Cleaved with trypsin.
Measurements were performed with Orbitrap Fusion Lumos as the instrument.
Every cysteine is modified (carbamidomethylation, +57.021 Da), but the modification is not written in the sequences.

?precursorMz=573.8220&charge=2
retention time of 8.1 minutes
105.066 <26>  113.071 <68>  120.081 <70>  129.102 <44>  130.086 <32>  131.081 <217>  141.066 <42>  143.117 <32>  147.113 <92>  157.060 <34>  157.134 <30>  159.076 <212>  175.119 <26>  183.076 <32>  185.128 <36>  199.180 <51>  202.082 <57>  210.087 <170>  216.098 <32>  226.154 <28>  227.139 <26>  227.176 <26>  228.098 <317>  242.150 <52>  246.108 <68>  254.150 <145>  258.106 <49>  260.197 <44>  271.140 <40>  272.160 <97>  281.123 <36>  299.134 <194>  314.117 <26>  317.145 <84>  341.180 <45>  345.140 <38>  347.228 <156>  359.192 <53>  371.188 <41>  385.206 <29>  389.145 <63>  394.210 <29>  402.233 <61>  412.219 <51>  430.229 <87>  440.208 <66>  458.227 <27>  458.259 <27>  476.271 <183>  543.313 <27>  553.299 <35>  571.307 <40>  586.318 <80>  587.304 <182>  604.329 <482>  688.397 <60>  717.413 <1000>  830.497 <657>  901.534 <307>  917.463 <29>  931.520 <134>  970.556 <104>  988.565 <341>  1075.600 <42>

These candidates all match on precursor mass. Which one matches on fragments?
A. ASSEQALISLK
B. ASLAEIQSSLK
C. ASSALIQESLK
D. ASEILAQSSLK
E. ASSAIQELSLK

Selected: C, ASSALIQESLK. Match counts for b and y ions: 8 for A, 7 for B, 15 for C, 6 for D and 12 for E.

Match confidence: very high, 99%
Interpreted peaks: 147.113 y1, 260.197 y2, 347.228 y3, 476.271 y4, 604.329 y5, 717.413 y6, 830.497 y7, 901.534 y8, 988.565 y9, 1075.600 y10, 159.076 b2, 246.108 b3, 317.145 b4, 430.229 b5, 543.313 b6, 129.102 y1-H2O, 130.086 y1-NH3, 458.259 y4-H2O, 586.318 y5-H2O, 587.304 y5-NH3, 970.556 y9-H2O, 141.066 b2-H2O, 228.098 b3-H2O, 299.134 b4-H2O, 412.219 b5-H2O, 131.081 a2, 402.233 a5, 157.134 internal AL-CO, 185.128 internal AL, 199.180 internal LI-CO, 227.176 internal LI, 242.150 internal IQ, 254.150 internal SAL-H2O, 258.106 internal QE, 272.160 internal SAL, 345.140 internal QES, 359.192 internal SSAL, 458.227 internal IQES